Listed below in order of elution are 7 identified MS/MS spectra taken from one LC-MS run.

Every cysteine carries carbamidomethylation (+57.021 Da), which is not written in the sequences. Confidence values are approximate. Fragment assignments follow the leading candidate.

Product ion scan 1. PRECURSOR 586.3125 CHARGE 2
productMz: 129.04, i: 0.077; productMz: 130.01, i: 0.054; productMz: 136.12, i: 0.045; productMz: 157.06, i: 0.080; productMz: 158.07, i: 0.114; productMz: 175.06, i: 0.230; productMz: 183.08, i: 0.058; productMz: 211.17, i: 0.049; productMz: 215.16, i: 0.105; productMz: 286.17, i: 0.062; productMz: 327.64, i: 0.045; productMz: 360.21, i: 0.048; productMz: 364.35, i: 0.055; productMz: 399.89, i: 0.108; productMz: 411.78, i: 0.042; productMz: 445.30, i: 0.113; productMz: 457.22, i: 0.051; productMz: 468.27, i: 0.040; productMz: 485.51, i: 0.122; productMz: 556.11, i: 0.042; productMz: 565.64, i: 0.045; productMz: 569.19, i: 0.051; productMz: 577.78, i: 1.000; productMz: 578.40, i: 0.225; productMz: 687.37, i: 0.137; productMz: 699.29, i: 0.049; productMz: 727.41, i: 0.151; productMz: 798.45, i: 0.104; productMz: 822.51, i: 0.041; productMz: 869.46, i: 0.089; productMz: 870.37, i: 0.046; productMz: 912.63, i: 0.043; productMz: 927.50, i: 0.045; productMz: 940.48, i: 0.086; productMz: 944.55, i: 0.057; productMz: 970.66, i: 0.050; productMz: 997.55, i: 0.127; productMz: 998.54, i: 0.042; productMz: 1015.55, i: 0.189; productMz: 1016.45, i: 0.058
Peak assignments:
m/z 175.06: y1 +R
m/z 445.30: y5
m/z 687.37: y7 +LE
m/z 944.55: y9 +QE
m/z 1015.55: y10 +A
m/z 727.41: b6
m/z 798.45: b7 +A
m/z 869.46: b8 +A
m/z 940.48: b9 +A
m/z 997.55: b10 +G
m/z 157.06: y1-H2O
m/z 158.07: y1-NH3
m/z 215.16: y2-NH3
m/z 286.17: y3-NH3
m/z 927.50: y9-NH3
m/z 211.17: b2-NH3
m/z 468.27: b4-NH3
m/z 129.04: a1
m/z 457.22: a4
m/z 399.89: b7(2+) or y8-H2O(2+)
m/z 577.78: parent-H2O(2+)
m/z 870.37: b8 13C
m/z 1016.45: y10 13C
Top candidate: RAQELEAAAGR
Confidence in the match: secure, 99%
Precursor error: -0.1 ppm
From protein: 2-amino-4-hydroxy-6-hydroxymethyldihydropteridine diphosphokinase (folK, I7FM76)
Protein positions: 70-80
Order not shown by the fragments: Q3-E4, L5-E6

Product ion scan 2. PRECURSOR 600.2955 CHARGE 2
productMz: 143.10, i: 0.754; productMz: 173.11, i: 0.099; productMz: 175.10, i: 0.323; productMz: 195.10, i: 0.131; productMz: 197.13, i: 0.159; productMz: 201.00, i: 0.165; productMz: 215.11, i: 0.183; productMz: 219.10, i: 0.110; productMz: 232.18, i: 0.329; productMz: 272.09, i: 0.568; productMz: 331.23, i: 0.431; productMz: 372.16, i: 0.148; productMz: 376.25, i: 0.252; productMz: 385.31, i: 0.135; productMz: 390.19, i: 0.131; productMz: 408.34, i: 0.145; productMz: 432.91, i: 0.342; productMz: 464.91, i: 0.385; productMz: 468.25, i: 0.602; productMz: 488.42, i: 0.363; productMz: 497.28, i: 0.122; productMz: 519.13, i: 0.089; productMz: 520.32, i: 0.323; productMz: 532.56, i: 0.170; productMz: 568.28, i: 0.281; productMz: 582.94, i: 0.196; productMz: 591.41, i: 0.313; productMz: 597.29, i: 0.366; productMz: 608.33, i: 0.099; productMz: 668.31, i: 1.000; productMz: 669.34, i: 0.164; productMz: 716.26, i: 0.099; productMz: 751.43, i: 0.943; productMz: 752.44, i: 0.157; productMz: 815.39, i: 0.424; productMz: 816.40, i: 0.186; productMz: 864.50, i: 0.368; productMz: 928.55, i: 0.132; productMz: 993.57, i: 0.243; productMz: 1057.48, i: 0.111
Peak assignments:
m/z 175.10: y1 +R
m/z 232.18: y2 +G
m/z 331.23: y3 +V
m/z 468.25: y4 +H
m/z 597.29: y5 +E
m/z 668.31: y6 +A
m/z 815.39: y7 +M[Oxidation]
m/z 408.34: y7(2+)
m/z 928.55: y8 +L
m/z 464.91: y8(2+)
m/z 1057.48: y9 +E
m/z 143.10: b2 +AA
m/z 272.09: b3 +E
m/z 385.31: b4 +L
m/z 215.11: y2-NH3
m/z 591.41: parent-H2O(2+)
m/z 669.34: y6 13C
m/z 816.40: y7 13C
Top candidate: AAELM[Oxidation]AEHVGR
Confidence in the match: secure, 99%
Precursor error: -0.0 ppm
From protein: 4-diphosphocytidyl-2-C-methyl-D-erythritol kinase (ispE, A0R3D7)
Protein positions: 89-99
Order not shown by the fragments: none

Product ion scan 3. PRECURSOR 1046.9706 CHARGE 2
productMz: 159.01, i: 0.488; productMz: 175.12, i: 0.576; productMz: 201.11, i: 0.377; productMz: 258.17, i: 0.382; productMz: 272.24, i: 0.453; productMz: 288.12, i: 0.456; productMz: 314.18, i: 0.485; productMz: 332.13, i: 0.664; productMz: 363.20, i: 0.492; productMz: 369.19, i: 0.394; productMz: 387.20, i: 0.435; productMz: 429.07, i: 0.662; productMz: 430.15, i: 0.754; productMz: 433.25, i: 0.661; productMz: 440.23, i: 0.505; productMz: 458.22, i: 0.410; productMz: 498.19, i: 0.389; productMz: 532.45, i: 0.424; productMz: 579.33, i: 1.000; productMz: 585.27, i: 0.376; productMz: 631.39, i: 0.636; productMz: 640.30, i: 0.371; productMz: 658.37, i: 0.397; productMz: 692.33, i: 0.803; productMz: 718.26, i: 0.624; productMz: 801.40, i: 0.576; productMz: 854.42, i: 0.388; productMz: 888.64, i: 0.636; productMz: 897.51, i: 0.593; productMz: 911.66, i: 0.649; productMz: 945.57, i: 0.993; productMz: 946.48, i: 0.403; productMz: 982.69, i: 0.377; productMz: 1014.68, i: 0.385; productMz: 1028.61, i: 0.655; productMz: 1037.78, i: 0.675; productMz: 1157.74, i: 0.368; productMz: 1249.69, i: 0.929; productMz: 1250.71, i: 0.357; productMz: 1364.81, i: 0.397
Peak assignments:
m/z 175.12: y1 +R
m/z 363.20: y3 +TS
m/z 579.33: y5 +TD
m/z 692.33: y6 +I
m/z 888.64: y8 +PV
m/z 945.57: y9 +G
m/z 911.66: y17(2+)
m/z 272.24: b3 +VGD
m/z 369.19: b4 +P
m/z 585.27: b6 +TD
m/z 854.42: b9-H2O
m/z 1037.78: parent-H2O(2+)
m/z 946.48: y9 13C
Top candidate: VGDPTDDATEM[Oxidation]GPVITDTSR
Confidence in the match: probable, 90%
Precursor error: +0.0 ppm
From protein: Aldehyde dehydrogenase, thermostable (MSMEG_6687, A0R6V7)
Protein positions: 312-331
Order not shown by the fragments: V1-D3, T5-D6, D7-M11, P13-V14, T16-D17, T18-S19

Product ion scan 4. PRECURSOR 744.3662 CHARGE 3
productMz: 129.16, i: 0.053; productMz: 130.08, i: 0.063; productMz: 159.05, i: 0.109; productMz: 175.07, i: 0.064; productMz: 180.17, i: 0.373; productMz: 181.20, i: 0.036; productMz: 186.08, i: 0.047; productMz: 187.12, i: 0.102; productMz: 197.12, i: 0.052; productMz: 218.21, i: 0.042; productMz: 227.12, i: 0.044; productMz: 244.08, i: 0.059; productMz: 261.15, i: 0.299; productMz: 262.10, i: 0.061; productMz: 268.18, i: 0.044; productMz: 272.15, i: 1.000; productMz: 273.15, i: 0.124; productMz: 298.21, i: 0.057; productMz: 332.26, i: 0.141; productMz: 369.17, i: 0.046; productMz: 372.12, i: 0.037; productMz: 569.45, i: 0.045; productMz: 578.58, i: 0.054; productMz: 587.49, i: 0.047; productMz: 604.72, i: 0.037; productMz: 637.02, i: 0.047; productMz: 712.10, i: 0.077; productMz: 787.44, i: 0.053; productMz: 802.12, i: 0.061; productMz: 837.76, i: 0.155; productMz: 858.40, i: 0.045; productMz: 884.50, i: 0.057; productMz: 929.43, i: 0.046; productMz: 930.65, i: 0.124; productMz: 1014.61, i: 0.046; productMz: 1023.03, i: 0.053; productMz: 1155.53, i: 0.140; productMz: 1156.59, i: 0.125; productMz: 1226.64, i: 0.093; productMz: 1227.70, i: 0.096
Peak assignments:
m/z 218.21: y2 +AK
m/z 802.12: y14(2+)
m/z 837.76: y15(2+) +A
m/z 930.65: y16(2+) +W
m/z 1023.03: y18(2+) +GQ
m/z 187.12: b2 +GE
m/z 244.08: b3 +G
m/z 372.12: b4 +Q
m/z 129.16: y1-H2O
m/z 130.08: y1-NH3
m/z 159.05: imm W
Top candidate: GEGQWALGYREPLNANEQAK
Confidence in the match: probable, 90%
Precursor error: +0.0 ppm
From protein: assimilatory sulfite reductase (ferredoxin) (MSMEI_4414, I7FQ98)
Protein positions: 26-45
Order not shown by the fragments: G1-E2, L7-Q18, A19-K20

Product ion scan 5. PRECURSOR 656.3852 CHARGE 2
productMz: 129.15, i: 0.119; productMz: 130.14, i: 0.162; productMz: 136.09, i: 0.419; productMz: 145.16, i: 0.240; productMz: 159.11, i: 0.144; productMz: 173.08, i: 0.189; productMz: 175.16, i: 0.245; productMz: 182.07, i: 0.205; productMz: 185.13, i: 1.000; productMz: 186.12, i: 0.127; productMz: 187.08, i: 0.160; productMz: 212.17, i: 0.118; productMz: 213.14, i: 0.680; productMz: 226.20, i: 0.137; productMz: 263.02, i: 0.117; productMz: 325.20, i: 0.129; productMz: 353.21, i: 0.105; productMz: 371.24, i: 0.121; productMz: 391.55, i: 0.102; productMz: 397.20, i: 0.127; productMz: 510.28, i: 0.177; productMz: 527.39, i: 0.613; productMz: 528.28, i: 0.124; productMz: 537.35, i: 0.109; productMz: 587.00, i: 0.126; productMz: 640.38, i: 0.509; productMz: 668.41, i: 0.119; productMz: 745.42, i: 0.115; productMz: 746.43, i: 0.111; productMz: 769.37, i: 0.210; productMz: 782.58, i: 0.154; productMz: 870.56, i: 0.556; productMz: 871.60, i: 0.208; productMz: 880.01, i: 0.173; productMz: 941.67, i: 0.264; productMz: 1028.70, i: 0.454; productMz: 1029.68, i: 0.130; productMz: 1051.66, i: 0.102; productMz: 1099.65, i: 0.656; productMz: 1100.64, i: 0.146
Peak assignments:
m/z 175.16: y1 +R
m/z 527.39: y5
m/z 640.38: y6 +L
m/z 769.37: y7 +E
m/z 870.56: y8 +T
m/z 941.67: y9 +A
m/z 1028.70: y10 +S
m/z 1099.65: y11 +A
m/z 213.14: b2 +VL
m/z 371.24: b4 +AS
m/z 510.28: y5-NH3
m/z 353.21: b4-H2O
m/z 185.13: a2
m/z 528.28: y5 13C
m/z 871.60: y8 13C
m/z 1029.68: y10 13C
m/z 1100.64: y11 13C
Top candidate: VLASATELPVGVR
Confidence in the match: secure, 99%
Precursor error: +0.0 ppm
Order not shown by the fragments: V1-L2, P9-V12

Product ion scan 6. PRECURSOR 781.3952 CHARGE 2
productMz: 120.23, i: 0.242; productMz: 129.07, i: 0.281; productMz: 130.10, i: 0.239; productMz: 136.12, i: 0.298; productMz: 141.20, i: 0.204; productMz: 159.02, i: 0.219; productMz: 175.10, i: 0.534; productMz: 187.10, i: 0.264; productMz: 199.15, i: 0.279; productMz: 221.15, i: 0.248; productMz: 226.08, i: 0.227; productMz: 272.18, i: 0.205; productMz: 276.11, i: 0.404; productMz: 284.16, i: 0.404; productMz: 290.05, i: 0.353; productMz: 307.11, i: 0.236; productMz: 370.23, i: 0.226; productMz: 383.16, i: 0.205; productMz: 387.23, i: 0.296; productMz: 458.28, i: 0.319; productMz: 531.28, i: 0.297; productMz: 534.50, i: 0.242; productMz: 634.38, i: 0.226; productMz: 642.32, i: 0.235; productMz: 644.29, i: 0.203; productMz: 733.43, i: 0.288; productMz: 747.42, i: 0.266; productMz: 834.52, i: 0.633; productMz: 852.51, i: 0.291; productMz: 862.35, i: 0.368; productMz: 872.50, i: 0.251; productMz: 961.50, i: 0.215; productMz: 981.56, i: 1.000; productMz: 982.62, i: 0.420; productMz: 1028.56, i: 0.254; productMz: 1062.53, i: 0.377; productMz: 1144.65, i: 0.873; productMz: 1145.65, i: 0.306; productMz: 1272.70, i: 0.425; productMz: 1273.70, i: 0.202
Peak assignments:
m/z 175.10: y1 +R
m/z 387.23: y3 +VL
m/z 534.50: y4 +F
m/z 733.43: y6 +QA
m/z 834.52: y7 +T
m/z 981.56: y8 +F
m/z 1144.65: y9 +Y
m/z 1272.70: y10 +Q
m/z 290.05: b3 +AAM[Oxidation]
m/z 1028.56: b9
m/z 370.23: y3-NH3
m/z 272.18: b3-H2O
m/z 120.23: imm F
m/z 136.12: imm Y
m/z 982.62: y8 13C
m/z 1145.65: y9 13C
m/z 1273.70: y10 13C
Top candidate: AAM[Oxidation]QYFTQAFVLR
Confidence in the match: secure, 99%
Precursor error: -0.0 ppm
From protein: Catalase (MSMEI_6052, I7FUD1)
Protein positions: 38-50
Order not shown by the fragments: A1-M3, Q8-A9, V11-L12

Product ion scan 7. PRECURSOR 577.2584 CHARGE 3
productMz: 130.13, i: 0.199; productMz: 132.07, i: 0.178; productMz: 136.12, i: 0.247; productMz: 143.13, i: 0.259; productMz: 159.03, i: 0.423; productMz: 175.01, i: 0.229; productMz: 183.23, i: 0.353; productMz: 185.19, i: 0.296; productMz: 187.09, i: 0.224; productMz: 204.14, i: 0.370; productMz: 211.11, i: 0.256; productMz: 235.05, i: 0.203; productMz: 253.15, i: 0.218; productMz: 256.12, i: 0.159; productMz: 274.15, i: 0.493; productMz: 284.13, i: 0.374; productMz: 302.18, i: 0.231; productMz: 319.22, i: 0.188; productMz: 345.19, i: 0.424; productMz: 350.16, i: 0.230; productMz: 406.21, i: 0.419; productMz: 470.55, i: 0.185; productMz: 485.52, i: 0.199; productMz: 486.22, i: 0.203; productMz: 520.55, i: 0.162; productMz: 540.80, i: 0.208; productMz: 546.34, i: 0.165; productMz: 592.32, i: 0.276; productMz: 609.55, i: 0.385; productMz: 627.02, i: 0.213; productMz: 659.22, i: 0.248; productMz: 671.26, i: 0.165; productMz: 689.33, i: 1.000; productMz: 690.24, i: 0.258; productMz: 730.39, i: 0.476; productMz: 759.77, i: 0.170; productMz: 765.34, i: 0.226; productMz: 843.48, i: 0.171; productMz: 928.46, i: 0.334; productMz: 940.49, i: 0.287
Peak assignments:
m/z 204.14: y2 +GK
m/z 319.22: y3 +D
m/z 406.21: y4 +S
m/z 592.32: y5 +W
m/z 689.33: y6 +P
m/z 345.19: y6(2+)
m/z 540.80: y9(2+) +DYI
m/z 609.55: y10(2+) +H
m/z 302.18: b2 +DW
m/z 765.34: b6
m/z 928.46: b7 +Y
m/z 130.13: y1-NH3
m/z 187.09: y2-NH3
m/z 671.26: y6-H2O
m/z 284.13: b2-H2O
m/z 274.15: a2
m/z 136.12: imm Y
m/z 159.03: imm W
m/z 690.24: y6 13C
Top candidate: DWNPHDYIPWSDGK
Confidence in the match: secure, 99%
Precursor error: +0.1 ppm
From protein: Acyl-acyl-carrier protein desaturase DesA1 (des, I7FL78)
Protein positions: 32-45
Order not shown by the fragments: D1-W2, N3-P4, G13-K14

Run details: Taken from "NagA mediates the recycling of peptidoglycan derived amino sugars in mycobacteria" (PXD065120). Species: Mycolicibacterium smegmatis. Recorded for this sample: material: whole cells; medium: Middlebrook 7H9; time: mid-exponential phase (OD600 0.8); genotype: nagA deletion mutant. Protease: trypsin. Acquisition was done on Orbitrap Fusion. The fragment scans are low resolution (about ±0.5 m/z).